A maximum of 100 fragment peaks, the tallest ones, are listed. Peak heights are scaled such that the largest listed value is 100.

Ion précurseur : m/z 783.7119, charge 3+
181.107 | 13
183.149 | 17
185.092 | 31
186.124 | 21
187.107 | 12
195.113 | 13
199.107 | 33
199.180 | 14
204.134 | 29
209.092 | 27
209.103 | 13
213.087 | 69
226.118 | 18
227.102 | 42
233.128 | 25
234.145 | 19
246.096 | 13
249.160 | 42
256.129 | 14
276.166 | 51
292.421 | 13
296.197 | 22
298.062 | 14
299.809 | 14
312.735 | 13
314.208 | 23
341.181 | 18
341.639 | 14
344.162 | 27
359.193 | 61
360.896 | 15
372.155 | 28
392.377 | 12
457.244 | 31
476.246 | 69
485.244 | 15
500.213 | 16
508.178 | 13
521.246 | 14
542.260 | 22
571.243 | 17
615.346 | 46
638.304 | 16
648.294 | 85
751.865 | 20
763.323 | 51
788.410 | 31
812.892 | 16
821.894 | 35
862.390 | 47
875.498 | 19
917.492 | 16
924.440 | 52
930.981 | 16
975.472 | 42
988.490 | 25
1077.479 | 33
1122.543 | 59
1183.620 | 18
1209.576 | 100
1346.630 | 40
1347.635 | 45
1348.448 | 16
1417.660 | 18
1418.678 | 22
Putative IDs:
1. EPYLGFGPAAHSFLVDGDAETR, probability 0.99
Error: +2.8 ppm; Cleavages seen: 12 of 21; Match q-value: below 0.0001; Residues whose order the peaks leave open: E1-P2, Y3-F6, G7-A9, G17-D18, A19-E20, T21-R22
Marked peaks: 181.107 int AH-CO, 199.107 a2, 209.092 b2-H2O, 209.103 int AH, 226.118 int GPA, 227.102 b2, 276.166 y2, 372.155 b3-H2O, 476.246 y4, 485.244 b4-H2O, 542.260 b5-H2O, 648.294 y6, 763.323 y7, 812.892 y16-H2O++, 821.894 y16++, 862.390 y8, 975.472 y9, 1122.543 y10, 1209.576 y11, 1346.630 y12, 1347.635 y12 M+1, 1417.660 y13

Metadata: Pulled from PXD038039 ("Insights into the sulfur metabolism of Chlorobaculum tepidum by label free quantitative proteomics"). Species sampled: Chlorobaculum tepidum TLS. The sample: material: whole cell lysate; time: 40 hours post incubation. Digestion of the proteins employed trypsin. Fragmentation method: HCD.